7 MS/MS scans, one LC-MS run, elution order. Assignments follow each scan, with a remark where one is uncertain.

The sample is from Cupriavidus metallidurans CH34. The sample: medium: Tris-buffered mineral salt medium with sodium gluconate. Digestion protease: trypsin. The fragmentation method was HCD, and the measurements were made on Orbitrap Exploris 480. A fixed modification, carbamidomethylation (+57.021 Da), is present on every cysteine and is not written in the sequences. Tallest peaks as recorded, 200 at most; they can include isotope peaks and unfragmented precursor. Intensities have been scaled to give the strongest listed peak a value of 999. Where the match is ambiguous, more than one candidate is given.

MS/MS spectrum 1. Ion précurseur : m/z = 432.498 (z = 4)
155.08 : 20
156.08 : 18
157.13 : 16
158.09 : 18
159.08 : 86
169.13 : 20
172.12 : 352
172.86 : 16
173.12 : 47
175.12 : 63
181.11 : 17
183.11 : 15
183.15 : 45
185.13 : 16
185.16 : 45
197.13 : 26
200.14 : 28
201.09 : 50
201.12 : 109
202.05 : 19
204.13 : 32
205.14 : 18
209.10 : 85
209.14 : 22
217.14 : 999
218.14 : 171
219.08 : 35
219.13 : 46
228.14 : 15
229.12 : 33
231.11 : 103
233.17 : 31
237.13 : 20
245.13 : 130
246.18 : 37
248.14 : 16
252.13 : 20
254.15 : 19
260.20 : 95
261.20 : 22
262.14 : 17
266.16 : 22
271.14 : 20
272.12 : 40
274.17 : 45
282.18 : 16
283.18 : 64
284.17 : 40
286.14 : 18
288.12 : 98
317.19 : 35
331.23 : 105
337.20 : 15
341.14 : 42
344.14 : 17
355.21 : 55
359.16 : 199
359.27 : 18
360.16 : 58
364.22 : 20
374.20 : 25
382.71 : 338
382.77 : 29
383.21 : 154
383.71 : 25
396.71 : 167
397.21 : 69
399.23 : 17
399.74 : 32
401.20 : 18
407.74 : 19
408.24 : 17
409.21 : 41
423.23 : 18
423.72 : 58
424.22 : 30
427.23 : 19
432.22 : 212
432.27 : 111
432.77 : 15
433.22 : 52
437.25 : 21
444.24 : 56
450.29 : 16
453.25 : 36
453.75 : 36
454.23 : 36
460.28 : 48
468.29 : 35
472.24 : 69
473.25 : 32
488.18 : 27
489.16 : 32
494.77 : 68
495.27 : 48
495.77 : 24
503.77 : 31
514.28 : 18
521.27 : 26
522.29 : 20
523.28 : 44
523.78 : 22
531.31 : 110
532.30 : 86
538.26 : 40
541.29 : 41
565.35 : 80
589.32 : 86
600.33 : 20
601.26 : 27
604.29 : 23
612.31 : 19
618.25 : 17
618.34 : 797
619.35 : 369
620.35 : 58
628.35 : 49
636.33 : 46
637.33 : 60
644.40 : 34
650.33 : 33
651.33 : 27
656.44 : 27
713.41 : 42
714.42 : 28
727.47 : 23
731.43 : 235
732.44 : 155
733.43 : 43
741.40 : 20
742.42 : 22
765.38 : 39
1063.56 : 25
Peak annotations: {"262.14": "b5-18^2+", "266.16": "y2-18", "271.14": "b5^2+", "283.18": "y5^2+", "284.17": "y2", "337.20": "y3-18", "355.21": "y3", "396.71": "b8^2+", "397.21": "b8^2+ isotope", "444.24": "b9-18^2+", "450.29": "y4-18", "453.25": "b9^2+", "453.75": "b9^2+ isotope", "468.29": "y4", "494.77": "b10-18^2+", "503.77": "b10^2+", "541.29": "b5", "565.35": "y5", "612.31": "b6", "1063.56": "b11"}
Peptide call: RAQGQAT(-18.01)PLTGVPIAHK (prob. 0.35)

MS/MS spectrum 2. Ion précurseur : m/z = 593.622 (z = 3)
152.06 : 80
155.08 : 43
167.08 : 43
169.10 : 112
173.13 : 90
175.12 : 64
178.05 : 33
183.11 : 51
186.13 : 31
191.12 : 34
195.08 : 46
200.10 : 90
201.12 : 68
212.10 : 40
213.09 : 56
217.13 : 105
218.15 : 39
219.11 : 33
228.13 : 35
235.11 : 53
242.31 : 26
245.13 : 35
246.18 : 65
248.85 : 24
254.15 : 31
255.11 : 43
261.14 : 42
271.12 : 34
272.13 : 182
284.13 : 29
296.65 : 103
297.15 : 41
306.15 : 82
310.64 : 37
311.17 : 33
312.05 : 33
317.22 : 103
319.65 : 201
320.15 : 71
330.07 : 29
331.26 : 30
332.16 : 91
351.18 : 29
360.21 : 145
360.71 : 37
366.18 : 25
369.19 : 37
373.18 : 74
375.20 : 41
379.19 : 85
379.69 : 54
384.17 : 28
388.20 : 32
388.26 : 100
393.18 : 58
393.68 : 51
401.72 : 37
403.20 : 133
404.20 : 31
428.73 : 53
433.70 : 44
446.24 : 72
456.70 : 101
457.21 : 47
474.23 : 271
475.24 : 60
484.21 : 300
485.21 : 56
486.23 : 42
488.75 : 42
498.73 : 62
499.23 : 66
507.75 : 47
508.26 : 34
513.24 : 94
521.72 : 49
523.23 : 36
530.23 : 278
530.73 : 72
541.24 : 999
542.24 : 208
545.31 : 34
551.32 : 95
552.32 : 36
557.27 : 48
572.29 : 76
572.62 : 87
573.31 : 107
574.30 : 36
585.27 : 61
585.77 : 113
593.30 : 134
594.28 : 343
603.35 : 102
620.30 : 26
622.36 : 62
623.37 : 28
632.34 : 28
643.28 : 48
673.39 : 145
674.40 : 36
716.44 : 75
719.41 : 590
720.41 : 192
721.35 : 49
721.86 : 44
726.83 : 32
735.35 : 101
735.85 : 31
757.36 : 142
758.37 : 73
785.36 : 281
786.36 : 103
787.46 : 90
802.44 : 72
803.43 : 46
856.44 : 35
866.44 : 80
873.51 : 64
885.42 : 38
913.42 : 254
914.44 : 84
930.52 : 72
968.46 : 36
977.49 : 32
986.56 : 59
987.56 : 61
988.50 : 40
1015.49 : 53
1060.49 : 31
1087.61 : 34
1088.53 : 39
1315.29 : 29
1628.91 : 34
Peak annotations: {"155.08": "internal GP", "169.10": "internal PA", "213.09": "internal DP", "217.13": "internal PF-28", "235.11": "internal AY", "245.13": "internal PF", "246.18": "y2", "255.11": "b2-17", "271.12": "b5^2+", "272.13": "b2", "306.15": "internal AYA", "310.64": "b6-18^2+", "317.22": "y3", "319.65": "b6^2+", "320.15": "b6^2+ isotope", "332.16": "internal PAY", "351.18": "b3-18", "360.21": "y7^2+", "360.71": "y7^2+ isotope", "369.19": "b3", "373.18": "internal PFQ", "384.17": "b7-18^2+", "388.26": "y4", "393.18": "b7^2+", "393.68": "b7^2+ isotope", "403.20": "internal PAYA", "404.20": "internal PAYA isotope", "457.21": "b8^2+", "474.23": "internal PAYAA", "475.24": "internal PAYAA isotope", "484.21": "b4", "485.21": "b4 isotope", "513.24": "a5", "521.72": "b9-18^2+", "523.23": "b5-18", "541.24": "b5", "542.24": "b5 isotope", "551.32": "y5", "572.29": "precursor-64^3+", "572.62": "precursor-64^3+ isotope", "573.31": "internal PAYAAV", "622.36": "y6", "719.41": "y7", "720.41": "y7 isotope", "757.36": "a7", "758.37": "a7 isotope", "785.36": "b7", "786.36": "b7 isotope", "866.44": "y8", "885.42": "a8", "913.42": "b8", "977.49": "y9-17"}
Peptide call: RDPN(+0.98)GPFQM(+15.99)PAYAAVK (prob. 0.98)
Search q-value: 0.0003
Residues whose order the peaks leave open: R1-D2, V15-K16

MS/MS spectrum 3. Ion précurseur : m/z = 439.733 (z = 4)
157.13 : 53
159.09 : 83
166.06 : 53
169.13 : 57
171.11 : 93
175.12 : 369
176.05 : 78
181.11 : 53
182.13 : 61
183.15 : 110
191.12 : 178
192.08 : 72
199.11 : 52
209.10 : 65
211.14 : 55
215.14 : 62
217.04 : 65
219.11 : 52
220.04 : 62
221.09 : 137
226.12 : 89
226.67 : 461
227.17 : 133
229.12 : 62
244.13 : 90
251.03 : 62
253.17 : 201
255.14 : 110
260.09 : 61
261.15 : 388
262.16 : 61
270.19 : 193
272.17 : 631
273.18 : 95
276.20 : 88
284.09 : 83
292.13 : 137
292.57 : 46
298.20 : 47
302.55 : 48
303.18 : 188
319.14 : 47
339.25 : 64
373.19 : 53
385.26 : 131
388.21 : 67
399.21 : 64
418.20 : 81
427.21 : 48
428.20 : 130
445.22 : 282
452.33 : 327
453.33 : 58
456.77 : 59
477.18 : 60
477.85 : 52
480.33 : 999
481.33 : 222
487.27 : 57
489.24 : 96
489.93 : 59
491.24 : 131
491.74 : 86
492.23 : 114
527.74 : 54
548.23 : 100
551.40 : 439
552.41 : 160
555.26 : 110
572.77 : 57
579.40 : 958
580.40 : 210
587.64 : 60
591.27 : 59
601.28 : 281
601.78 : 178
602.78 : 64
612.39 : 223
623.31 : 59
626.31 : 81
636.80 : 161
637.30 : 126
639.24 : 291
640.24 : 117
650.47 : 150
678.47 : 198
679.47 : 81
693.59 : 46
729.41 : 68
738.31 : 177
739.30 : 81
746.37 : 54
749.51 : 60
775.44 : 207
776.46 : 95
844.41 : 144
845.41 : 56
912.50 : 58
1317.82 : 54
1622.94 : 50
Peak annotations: {"175.12": "y1", "191.12": "a2", "219.11": "b2", "255.14": "y2-17", "272.17": "y2", "273.18": "y2 isotope", "292.13": "internal YGA", "319.14": "internal GFN", "385.26": "y3", "399.21": "a4", "427.21": "b4", "456.77": "y8^2+", "491.24": "b9^2+", "491.74": "b9^2+ isotope", "572.77": "b10^2+", "601.28": "b11^2+", "601.78": "b11^2+ isotope", "612.39": "y6", "636.80": "b12^2+", "637.30": "b12^2+ isotope", "775.44": "y7", "844.41": "b8", "845.41": "b8 isotope", "912.50": "y8"}
Peptide call: AFAHGFNVHYGAVIPR (prob. 0.99)
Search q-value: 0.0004
Termini: one end was not made by the enzyme
Residues whose order the peaks leave open: A1-F2, A3-H4, G5-V8

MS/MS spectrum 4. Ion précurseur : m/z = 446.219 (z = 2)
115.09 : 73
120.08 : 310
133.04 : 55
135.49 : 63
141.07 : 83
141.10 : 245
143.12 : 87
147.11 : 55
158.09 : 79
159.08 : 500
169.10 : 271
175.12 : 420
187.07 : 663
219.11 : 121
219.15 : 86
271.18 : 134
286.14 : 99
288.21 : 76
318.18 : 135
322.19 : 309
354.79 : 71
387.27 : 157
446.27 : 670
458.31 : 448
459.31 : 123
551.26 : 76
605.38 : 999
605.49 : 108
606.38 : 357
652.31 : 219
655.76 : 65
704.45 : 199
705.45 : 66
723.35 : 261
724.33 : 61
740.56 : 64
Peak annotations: {"120.08": "immonium F", "141.10": "a2", "158.09": "y1-17", "169.10": "b2", "175.12": "y1", "322.19": "y2", "551.26": "y5", "652.31": "y6", "723.35": "y7"}
Peptide call: APATGGDFR (prob. 0.99)
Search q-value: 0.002
Termini: one end was not made by the enzyme
Residues whose order the peaks leave open: A1-P2, G5-D7

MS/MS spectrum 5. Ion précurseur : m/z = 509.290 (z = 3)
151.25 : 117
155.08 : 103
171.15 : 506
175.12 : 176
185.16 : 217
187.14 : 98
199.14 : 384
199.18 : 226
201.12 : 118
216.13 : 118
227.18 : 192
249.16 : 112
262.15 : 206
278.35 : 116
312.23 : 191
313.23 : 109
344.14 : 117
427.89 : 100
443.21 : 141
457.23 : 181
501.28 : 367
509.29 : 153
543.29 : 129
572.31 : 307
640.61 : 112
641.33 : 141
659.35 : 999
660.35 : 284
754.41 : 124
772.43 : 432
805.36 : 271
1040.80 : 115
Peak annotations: {"171.15": "a2", "175.12": "y1", "199.14": "b2", "199.18": "internal II-28", "201.12": "internal IS", "227.18": "internal II", "312.23": "b3", "344.14": "internal IDD", "443.21": "internal IDDV", "457.23": "internal IIDD", "501.28": "y5", "509.29": "precursor^3+", "572.31": "y6", "659.35": "y7", "660.35": "y7 isotope", "772.43": "y8"}
Peptide call: VVIIDDVISAGT(-18.01)SVR (prob. 0.55); VVIIDDVISAGTS(-18.01)VR (prob. 0.30)
The site of the modification is ambiguous.

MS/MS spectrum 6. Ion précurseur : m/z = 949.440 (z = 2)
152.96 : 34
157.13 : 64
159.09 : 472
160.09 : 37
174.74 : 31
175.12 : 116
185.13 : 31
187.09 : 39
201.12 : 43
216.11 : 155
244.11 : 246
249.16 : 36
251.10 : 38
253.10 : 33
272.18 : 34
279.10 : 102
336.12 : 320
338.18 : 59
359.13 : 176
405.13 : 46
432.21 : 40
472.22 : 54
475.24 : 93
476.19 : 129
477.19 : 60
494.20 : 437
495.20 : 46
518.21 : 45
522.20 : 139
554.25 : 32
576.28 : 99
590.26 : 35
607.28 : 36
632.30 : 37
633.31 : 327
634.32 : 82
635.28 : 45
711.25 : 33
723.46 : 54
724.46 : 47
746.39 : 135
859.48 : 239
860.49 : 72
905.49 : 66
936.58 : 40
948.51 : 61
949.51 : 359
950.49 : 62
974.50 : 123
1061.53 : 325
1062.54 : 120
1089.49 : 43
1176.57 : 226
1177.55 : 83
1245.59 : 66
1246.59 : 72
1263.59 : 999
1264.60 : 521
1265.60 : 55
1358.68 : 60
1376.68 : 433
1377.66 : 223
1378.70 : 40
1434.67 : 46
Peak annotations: {"159.09": "immonium W", "160.09": "immonium W isotope", "175.12": "y1", "201.12": "internal IS", "216.11": "internal GW-28", "244.11": "internal GW", "251.10": "a2", "279.10": "b2", "336.12": "b3", "338.18": "y2", "359.13": "internal DGW", "405.13": "internal SDSD", "472.22": "internal DGWI", "475.24": "y3", "494.20": "a4", "522.20": "b4", "576.28": "y4", "632.30": "y11^2+", "633.31": "y5", "635.28": "b5", "746.39": "y6", "859.48": "y7", "860.49": "y7 isotope", "974.50": "y8", "1061.53": "y9", "1062.54": "y9 isotope", "1176.57": "y10", "1245.59": "y11-18", "1246.59": "y11-18 isotope", "1263.59": "y11", "1264.60": "y11 isotope", "1265.60": "y11 2nd isotope", "1358.68": "y12-18", "1376.68": "y12"}
Peptide call: YDGWISDSDLIGTHYR (prob. 0.99)
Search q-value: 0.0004
Termini: one end was not made by the enzyme
Residues whose order the peaks leave open: Y1-D2

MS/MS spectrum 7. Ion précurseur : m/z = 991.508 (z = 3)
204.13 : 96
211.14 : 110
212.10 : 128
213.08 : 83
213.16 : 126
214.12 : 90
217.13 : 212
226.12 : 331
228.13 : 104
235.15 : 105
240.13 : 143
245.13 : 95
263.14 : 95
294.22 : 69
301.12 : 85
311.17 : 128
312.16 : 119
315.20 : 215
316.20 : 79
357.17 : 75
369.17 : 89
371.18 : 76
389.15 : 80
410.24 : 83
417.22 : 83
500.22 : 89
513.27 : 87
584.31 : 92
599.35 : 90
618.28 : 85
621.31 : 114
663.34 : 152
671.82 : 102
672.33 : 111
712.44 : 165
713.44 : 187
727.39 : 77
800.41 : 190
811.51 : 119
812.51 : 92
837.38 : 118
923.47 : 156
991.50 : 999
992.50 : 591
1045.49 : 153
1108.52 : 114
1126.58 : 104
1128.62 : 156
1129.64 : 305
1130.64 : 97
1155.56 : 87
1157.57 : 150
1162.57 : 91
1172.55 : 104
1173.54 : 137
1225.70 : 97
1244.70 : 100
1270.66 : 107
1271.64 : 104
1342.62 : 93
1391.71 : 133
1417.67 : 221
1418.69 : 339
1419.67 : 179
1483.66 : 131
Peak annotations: {"204.13": "y2", "513.27": "b5", "621.31": "b12^2+", "663.34": "y7", "671.82": "b13^2+", "800.41": "y8", "1157.57": "y11", "1270.66": "y12"}
Peptide call: AVLNDVAKDEGQ(+0.98)TIVFIDEIHTMVGAGK at M+1 (prob. 0.70); AVLN(+0.98)DVAKDEGQTIVFIDEIHTMVGAGK at M+1 (prob. 0.10)